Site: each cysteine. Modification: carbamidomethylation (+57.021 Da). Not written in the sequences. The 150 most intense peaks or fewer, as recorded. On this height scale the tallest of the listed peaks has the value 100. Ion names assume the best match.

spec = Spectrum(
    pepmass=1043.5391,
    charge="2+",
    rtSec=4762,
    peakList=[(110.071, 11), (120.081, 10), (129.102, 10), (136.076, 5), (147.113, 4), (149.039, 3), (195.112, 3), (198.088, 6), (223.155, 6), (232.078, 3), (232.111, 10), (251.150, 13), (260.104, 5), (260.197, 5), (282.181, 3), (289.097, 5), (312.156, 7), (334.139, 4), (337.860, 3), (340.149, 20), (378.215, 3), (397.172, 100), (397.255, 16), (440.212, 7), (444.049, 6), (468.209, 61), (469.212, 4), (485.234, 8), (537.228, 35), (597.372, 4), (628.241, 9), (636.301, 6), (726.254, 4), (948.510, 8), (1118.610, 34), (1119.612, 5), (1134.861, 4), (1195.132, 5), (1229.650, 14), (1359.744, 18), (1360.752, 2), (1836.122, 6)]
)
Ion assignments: 110.071 is immonium H; 129.102 is y1-H2O; 136.076 is immonium Y; 147.113 is y1; 223.155 is int. LH-CO; 232.111 is int. CV-CO; 251.150 is int. LH; 260.104 is int. CV; 260.197 is y2; 289.097 is int. GAC; 312.156 is a3; 340.149 is b3; 397.172 is b4; 397.255 is y3; 440.212 is a5; 468.209 is b5; 469.212 is b5+i; 597.372 is y5; 628.241 is b6; 948.510 is y8; 1118.610 is y10; 1119.612 is y10+i; 1229.650 is y11-NH3
Best candidate: [Gln->pyro-Glu]-QDIGACVLQGLSTYSLHLK (0.99)
Molecular formula: C92H148N24O29S | Mass error: +3.4 ppm | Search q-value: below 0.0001 | Measured neutral mass: 2085.064 Da | Order taken from the database: Q1-I3, V7-Q9, G10-L11, S12-Y14, S15-L16

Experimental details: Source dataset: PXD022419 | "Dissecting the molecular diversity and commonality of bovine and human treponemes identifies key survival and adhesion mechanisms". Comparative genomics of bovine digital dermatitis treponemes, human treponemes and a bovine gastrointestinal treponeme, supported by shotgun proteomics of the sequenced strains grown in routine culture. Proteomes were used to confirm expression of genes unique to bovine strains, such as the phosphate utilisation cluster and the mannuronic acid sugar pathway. Recorded for this sample: material: cell pellet. Protease: trypsin. Instrument for these spectra: Q Exactive.